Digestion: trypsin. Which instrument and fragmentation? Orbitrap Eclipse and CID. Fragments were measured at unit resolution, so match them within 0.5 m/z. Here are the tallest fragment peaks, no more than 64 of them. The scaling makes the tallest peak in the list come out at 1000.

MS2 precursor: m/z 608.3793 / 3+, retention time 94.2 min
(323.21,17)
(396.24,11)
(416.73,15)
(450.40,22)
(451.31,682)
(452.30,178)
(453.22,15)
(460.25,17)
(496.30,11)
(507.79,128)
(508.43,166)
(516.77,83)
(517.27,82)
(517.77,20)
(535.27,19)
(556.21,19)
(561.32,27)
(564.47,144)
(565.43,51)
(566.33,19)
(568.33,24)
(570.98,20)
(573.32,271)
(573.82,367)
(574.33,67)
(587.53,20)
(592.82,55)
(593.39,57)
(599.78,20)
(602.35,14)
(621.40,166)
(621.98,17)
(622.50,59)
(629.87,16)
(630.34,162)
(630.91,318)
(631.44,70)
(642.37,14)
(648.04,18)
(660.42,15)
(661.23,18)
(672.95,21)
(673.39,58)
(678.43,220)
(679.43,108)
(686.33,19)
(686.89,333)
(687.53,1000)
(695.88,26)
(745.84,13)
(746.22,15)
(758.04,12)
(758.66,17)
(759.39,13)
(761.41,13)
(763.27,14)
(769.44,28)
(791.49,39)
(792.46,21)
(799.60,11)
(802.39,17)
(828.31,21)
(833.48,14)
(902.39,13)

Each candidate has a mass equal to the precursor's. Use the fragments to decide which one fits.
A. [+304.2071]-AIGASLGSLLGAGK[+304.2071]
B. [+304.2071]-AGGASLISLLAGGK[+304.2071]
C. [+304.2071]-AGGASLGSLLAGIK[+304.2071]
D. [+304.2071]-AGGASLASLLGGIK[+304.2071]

Candidate D, [+304.2071]-AGGASLASLLGGIK[+304.2071]. Matched b and y ions: 2 for A, 8 for B, 9 for C and 13 for D.

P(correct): 99%
Labelled peaks: 451.31 -> y1 | 452.30 -> y1 13C | 507.79 -> b9-18(2+) | 516.77 -> b9(2+) | 561.32 -> b4 | 564.47 -> y2 | 565.43 -> y2 13C | 573.82 -> b10(2+) | 592.82 -> b11-18(2+) | 621.40 -> y3 | 630.34 -> b5-18 or b12(2+) | 678.43 -> y4 | 679.43 -> y4 13C | 686.89 -> b13(2+) | 695.88 -> y12(2+) | 791.49 -> y5 | 792.46 -> y5 13C